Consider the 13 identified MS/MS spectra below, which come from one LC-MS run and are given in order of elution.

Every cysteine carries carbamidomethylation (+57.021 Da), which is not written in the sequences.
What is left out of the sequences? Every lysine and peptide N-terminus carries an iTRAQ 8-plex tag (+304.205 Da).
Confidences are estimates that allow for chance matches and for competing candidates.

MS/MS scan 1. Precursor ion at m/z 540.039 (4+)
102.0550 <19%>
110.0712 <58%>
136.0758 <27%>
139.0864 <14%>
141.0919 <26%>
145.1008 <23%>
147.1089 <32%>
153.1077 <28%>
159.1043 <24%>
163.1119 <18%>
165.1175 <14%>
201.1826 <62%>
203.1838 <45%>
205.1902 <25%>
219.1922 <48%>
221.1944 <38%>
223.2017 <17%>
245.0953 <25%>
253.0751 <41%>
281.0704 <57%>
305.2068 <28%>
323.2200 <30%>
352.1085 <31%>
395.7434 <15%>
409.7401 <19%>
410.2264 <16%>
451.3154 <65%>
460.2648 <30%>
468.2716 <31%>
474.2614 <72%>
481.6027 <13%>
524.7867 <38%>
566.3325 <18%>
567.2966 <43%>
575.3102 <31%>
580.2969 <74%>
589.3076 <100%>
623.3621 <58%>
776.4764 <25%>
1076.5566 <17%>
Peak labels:
* 102.0550 = imm(E)
* 409.7401 = b5^2
* 451.3154 = y1
* 474.2614 = b6^2
* 580.2969 = b8-18^2
* 589.3076 = b8^2
* 623.3621 = y3
* 1076.5566 = b7
Suggested sequence: RVGNSEETPM[+15.9949]IGDK
Assignment confidence: fairly confident, 90%
Other candidates: none
Mods: oxidation on M10
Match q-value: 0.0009

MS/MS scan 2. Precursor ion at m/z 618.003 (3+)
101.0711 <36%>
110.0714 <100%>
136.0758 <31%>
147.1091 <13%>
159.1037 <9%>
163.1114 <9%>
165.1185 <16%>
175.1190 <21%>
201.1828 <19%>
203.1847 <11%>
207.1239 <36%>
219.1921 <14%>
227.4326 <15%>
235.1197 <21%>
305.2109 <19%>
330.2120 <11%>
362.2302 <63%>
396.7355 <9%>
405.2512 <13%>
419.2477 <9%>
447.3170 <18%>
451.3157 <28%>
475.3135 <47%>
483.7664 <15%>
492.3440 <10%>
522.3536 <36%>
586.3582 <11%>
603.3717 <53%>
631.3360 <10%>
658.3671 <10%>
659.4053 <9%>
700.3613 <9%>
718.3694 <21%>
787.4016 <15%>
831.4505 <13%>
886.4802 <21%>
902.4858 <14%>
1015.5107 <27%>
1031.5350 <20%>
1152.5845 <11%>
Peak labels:
* 101.0711 = imm(Q)
* 110.0714 = imm(H)
* 175.1190 = y1
* 207.1239 = int PH-28
* 235.1197 = int PH
* 305.2109 = tag ion
* 362.2302 = b1
* 419.2477 = b5^2
* 447.3170 = a2
* 475.3135 = b2
* 483.7664 = b6^2
* 586.3582 = b3-17
* 603.3717 = b3
* 658.3671 = y5
* 787.4016 = y6
* 886.4802 = y7
* 1015.5107 = y8
* 1152.5845 = y9
Suggested sequence: GIQPHEVEQQVQR
Assignment confidence: confident, 99%
Other candidates: none
Mods: only the fixed ones
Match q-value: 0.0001

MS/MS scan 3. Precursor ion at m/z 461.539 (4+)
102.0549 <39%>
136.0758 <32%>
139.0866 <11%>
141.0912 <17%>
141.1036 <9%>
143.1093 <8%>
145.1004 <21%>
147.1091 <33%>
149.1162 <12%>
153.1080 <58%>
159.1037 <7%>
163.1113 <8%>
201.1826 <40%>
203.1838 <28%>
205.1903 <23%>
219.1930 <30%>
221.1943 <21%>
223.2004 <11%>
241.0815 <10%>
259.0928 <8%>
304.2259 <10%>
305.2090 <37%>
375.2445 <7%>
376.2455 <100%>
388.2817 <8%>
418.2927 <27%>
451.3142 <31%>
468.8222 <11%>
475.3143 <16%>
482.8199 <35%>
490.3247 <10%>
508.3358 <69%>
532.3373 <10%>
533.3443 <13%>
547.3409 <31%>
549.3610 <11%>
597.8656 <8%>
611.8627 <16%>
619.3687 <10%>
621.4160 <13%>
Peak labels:
* 102.0549 = imm(E)
* 305.2090 = tag ion
* 376.2455 = b1
* 451.3142 = y1
* 475.3143 = b2
* 482.8199 = b4^2
* 490.3247 = y2-18
* 508.3358 = y2
* 532.3373 = b3
* 547.3409 = b5^2
* 611.8627 = b6^2
* 619.3687 = int GKE
* 621.4160 = y3
Suggested sequence: AVGKEELGK
Assignment confidence: confident, 99%
Other candidates: none
Mods: only the fixed ones
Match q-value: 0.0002

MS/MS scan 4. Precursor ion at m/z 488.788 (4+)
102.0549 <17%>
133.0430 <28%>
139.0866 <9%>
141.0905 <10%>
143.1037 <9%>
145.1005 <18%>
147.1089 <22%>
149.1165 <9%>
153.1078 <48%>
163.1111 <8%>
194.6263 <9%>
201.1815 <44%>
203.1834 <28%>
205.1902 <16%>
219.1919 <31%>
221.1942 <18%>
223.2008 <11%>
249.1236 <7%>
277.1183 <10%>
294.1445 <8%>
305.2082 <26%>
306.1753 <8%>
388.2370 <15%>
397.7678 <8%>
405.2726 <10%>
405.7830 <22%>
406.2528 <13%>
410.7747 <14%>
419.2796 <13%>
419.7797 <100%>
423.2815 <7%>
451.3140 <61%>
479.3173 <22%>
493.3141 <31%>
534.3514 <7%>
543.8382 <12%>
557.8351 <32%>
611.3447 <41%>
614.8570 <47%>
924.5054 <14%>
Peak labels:
* 102.0549 = imm(E)
* 133.0430 = imm(C(cam))
* 249.1236 = int FE-28
* 277.1183 = int FE
* 305.2082 = tag ion
* 306.1753 = y2^2
* 406.2528 = b1
* 410.7747 = b2-18^2
* 419.7797 = b2^2
* 451.3140 = y1
* 493.3141 = b3^2
* 557.8351 = b4^2
* 611.3447 = y2
* 614.8570 = b5^2
Suggested sequence: TKFENLCK
Assignment confidence: confident, 99%
Other candidates: none
Mods: only the fixed ones
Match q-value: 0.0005

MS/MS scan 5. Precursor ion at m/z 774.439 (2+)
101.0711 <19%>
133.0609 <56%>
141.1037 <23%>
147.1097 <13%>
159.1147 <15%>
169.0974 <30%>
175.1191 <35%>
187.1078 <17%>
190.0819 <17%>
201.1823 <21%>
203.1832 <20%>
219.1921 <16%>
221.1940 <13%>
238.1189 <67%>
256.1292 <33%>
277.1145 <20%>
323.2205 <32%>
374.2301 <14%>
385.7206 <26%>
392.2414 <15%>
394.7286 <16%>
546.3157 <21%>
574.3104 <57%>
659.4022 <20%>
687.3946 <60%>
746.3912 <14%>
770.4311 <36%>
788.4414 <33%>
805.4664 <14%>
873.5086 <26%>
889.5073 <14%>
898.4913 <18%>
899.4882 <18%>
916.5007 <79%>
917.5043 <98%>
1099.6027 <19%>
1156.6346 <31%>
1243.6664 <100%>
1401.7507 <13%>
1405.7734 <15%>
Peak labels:
* 101.0711 = imm(Q)
* 175.1191 = y1
* 392.2414 = b1
* 546.3157 = b3
* 746.3912 = b5
* 873.5086 = y8
* 1099.6027 = y10
* 1156.6346 = y11
Suggested sequence: SGPEAVSTQIVR
Assignment confidence: fairly confident, 90%
Other candidates: none
Mods: only the fixed ones
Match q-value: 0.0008

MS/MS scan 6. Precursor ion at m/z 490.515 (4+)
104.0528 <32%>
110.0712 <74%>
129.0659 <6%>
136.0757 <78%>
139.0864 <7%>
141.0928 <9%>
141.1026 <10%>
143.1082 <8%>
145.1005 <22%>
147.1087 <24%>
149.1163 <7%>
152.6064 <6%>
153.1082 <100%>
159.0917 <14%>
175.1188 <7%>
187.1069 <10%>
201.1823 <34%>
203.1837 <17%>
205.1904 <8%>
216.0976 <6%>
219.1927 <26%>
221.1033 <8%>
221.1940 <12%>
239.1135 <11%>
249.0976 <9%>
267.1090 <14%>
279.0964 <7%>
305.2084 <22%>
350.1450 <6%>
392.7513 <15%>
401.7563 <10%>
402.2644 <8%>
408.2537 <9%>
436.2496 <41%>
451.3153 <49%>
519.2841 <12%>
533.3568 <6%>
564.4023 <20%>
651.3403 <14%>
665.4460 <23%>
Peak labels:
* 104.0528 = imm(M)
* 110.0712 = imm(H)
* 136.0757 = imm(Y)
* 216.0976 = int TN
* 221.1033 = int HT-18
* 239.1135 = int HT
* 249.0976 = int EH-18
* 267.1090 = int EH
* 279.0964 = int YD
* 305.2084 = tag ion
* 392.7513 = y4-18^2
* 401.7563 = y4^2
* 408.2537 = a1
* 436.2496 = b1
* 451.3153 = y1
* 519.2841 = b2-18
* 564.4023 = y2
* 651.3403 = b3
* 665.4460 = y3
Suggested sequence: MTNYDVEHTIK
Assignment confidence: confident, 99%
Other candidates: none
Mods: only the fixed ones
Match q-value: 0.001

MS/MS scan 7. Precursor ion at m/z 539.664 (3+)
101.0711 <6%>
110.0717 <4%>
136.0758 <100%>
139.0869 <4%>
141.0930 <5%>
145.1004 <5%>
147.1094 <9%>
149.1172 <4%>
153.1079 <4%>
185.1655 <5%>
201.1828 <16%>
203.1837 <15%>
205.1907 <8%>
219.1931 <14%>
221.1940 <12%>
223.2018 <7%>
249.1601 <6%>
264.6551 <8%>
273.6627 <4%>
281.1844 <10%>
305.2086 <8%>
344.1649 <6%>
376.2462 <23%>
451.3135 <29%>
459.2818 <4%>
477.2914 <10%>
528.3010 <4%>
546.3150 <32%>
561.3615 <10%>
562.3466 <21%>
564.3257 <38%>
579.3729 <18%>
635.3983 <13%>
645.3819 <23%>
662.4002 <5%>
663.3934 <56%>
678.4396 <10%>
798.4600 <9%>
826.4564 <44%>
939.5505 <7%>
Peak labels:
* 101.0711 = imm(Q)
* 136.0758 = imm(Y)
* 305.2086 = tag ion
* 376.2462 = b1
* 451.3135 = y1
* 459.2818 = b2-18
* 477.2914 = b2
* 546.3150 = b3-18
* 561.3615 = y2-18
* 562.3466 = y2-17
* 564.3257 = b3
* 579.3729 = y2
* 635.3983 = a4
* 645.3819 = b4-18
* 663.3934 = b4
* 678.4396 = y3
* 798.4600 = a5
* 826.4564 = b5
Suggested sequence: ATSVYLVQK
Assignment confidence: confident, 99%
Other candidates: none
Mods: only the fixed ones
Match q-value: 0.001

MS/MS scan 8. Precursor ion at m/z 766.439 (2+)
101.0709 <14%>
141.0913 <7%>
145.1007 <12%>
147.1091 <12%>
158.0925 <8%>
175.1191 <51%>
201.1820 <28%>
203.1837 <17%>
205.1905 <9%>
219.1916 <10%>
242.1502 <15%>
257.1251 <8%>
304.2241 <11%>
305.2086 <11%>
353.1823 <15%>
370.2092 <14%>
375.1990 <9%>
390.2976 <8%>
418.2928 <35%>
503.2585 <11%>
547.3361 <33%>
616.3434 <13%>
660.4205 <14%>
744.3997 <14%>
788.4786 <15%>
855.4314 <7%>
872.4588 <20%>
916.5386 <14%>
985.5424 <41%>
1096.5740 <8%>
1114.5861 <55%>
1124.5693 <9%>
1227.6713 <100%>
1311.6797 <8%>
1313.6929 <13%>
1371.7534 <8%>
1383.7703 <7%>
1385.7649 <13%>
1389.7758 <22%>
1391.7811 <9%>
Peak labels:
* 101.0709 = imm(Q)
* 158.0925 = y1-17
* 175.1191 = y1
* 242.1502 = int LQ
* 257.1251 = int QQ
* 370.2092 = int LQQ
* 375.1990 = y3
* 390.2976 = a1
* 418.2928 = b1
* 503.2585 = y4
* 547.3361 = b2
* 616.3434 = y5
* 660.4205 = b3
* 744.3997 = y6
* 788.4786 = b4
* 855.4314 = y7-17
* 872.4588 = y7
* 916.5386 = b5
* 985.5424 = y8
* 1096.5740 = y9-18
* 1114.5861 = y9
Suggested sequence: LELQQLQAER
Assignment confidence: confident, 99%
Other candidates: none
Mods: only the fixed ones
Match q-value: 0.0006

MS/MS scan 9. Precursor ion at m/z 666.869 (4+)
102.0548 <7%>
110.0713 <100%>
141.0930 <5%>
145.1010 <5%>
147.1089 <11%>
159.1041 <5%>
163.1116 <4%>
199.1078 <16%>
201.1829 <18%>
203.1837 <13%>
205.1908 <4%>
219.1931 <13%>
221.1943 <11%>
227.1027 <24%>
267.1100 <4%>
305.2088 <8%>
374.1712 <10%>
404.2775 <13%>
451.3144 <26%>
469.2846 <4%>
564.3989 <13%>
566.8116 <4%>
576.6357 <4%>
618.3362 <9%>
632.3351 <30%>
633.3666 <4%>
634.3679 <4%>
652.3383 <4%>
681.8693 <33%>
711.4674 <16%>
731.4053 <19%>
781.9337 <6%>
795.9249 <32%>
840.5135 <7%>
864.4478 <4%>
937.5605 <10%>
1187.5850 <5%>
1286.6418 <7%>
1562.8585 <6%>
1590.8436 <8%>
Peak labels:
* 102.0548 = imm(E)
* 110.0713 = imm(H)
* 199.1078 = int PE-28
* 227.1027 = int PE
* 267.1100 = int EH
* 305.2088 = tag ion
* 374.1712 = int PEF
* 404.2775 = b1
* 451.3144 = y1
* 469.2846 = y5^2
* 564.3989 = y2
* 566.8116 = b8^2
* 576.6357 = b13^3
* 632.3351 = b9^2
* 634.3679 = b3
* 681.8693 = b10^2
* 711.4674 = y3
* 731.4053 = b11^2
* 795.9249 = b12^2
* 840.5135 = y4
* 864.4478 = b13^2
* 937.5605 = y5
* 1590.8436 = b12
Suggested sequence: VTEARPSSMVVEHPEFLK
Assignment confidence: confident, 99%
Other candidates: none
Mods: only the fixed ones
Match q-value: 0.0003

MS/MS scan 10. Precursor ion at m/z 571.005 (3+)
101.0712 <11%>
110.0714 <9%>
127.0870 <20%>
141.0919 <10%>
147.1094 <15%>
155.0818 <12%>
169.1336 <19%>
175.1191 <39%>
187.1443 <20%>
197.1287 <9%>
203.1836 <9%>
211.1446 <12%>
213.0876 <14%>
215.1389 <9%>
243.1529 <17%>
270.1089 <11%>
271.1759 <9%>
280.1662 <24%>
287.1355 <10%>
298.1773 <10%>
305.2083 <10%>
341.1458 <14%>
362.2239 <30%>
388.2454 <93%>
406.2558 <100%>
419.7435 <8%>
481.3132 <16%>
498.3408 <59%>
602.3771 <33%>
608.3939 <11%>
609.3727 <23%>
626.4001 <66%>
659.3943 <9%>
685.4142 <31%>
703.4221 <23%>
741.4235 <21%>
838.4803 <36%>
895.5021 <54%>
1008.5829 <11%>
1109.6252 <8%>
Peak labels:
* 101.0712 = imm(Q)
* 127.0870 = int GP-28
* 155.0818 = int GP
* 169.1336 = int PV-28
* 175.1191 = y1
* 187.1443 = int TL-28
* 197.1287 = int PV
* 211.1446 = int PL
* 213.0876 = int PD
* 215.1389 = int TL
* 270.1089 = int GPD
* 271.1759 = y2-17
* 280.1662 = int PVT-18
* 298.1773 = int PVT
* 341.1458 = int PDQ
* 406.2558 = b1
* 419.7435 = y7^2
* 481.3132 = y4-17
* 498.3408 = y4
* 602.3771 = b3
* 609.3727 = y5-17
* 626.4001 = y5
* 685.4142 = b4-18
* 703.4221 = b4
* 741.4235 = y6
* 838.4803 = y7
* 895.5021 = y8
* 1008.5829 = y9
* 1109.6252 = y10
Suggested sequence: TPVTLGPDQPLLR
Assignment confidence: confident, 99%
Other candidates: none
Mods: only the fixed ones
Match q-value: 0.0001

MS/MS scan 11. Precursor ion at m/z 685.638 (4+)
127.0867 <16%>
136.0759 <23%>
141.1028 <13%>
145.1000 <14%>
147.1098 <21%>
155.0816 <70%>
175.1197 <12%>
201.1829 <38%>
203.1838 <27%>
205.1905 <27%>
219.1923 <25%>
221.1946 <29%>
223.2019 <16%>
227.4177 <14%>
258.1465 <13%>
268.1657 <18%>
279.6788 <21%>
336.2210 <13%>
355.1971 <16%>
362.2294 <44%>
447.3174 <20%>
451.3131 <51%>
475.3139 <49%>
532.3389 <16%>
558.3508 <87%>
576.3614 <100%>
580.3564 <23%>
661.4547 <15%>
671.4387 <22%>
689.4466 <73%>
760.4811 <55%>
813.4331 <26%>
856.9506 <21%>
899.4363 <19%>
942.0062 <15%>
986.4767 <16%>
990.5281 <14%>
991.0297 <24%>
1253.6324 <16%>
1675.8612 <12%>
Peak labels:
* 127.0867 = int PG-28
* 155.0816 = int PG
* 268.1657 = int PGL
* 355.1971 = int PGLS
* 362.2294 = b1
* 447.3174 = a2
* 451.3131 = y1
* 475.3139 = b2
* 558.3508 = b3-18
* 576.3614 = b3
* 580.3564 = y2
* 661.4547 = a4
* 671.4387 = b4-18
* 689.4466 = b4
* 760.4811 = b5
* 813.4331 = y12^2
* 856.9506 = y13^2
* 942.0062 = y15^2
* 990.5281 = y16^2
* 991.0297 = y16^2 isotope
Suggested sequence: GLTLAPGLSPARPAFGSDFEK
Assignment confidence: confident, 99%
Other candidates: none
Mods: only the fixed ones
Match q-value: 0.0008

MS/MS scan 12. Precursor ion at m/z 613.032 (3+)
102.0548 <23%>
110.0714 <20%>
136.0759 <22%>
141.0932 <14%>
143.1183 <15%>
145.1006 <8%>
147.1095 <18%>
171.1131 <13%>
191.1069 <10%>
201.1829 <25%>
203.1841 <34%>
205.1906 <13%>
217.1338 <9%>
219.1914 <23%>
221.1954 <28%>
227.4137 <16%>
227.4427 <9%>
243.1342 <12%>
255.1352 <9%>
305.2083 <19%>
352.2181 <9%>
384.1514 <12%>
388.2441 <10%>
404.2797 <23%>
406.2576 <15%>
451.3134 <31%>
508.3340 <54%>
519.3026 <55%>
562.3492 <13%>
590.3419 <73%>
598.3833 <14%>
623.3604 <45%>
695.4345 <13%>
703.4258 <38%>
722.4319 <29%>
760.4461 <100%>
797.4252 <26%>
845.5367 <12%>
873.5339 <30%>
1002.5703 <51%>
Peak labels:
* 102.0548 = imm(E)
* 143.1183 = int IG-28
* 171.1131 = int IG
* 243.1342 = int LE
* 305.2083 = tag ion
* 404.2797 = b1
* 451.3134 = y1
* 508.3340 = y2
* 519.3026 = b2
* 562.3492 = a3
* 590.3419 = b3
* 623.3604 = y3
* 703.4258 = b4
* 722.4319 = y4
* 760.4461 = b5
* 845.5367 = a6
* 873.5339 = b6
* 1002.5703 = b7
Suggested sequence: VDAIGLEIVDGK
Assignment confidence: confident, 99%
Other candidates: none
Mods: only the fixed ones
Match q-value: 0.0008

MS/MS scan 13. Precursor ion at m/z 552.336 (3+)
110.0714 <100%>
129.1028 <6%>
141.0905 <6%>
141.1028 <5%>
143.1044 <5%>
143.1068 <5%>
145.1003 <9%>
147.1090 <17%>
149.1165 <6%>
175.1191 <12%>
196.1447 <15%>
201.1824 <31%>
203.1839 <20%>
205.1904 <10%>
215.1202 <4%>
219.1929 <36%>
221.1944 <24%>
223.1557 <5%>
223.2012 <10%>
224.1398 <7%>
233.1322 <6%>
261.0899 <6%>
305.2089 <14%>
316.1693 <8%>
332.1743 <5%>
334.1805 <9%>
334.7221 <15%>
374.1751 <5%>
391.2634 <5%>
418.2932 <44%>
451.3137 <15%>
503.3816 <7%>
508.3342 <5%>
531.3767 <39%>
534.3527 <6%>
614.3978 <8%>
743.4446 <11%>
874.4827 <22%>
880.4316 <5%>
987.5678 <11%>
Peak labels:
* 110.0714 = imm(H)
* 175.1191 = y1
* 261.0899 = int ME
* 334.7221 = b3^2
* 374.1751 = int LME
* 391.2634 = b4^2
* 418.2932 = b1
* 503.3816 = a2
* 531.3767 = b2
* 614.3978 = y5
* 743.4446 = y6
* 874.4827 = y7
* 987.5678 = y8
Suggested sequence: LLHLMEILNVR
Assignment confidence: confident, 99%
Other candidates: none
Mods: only the fixed ones
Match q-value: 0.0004

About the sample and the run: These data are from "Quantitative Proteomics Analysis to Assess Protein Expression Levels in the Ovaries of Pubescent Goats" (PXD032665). Material from Capra hircus was analysed. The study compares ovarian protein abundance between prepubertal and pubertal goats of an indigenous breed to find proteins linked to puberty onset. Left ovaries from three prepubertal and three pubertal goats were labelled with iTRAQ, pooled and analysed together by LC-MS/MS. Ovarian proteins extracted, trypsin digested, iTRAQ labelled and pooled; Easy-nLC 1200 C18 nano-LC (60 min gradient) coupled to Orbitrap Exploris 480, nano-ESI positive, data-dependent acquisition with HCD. Conditions of this sample: strain: Anhui white goat; material: ovary; itraq mix: prepubertal and pubertal ovaries. Proteolysis: trypsin.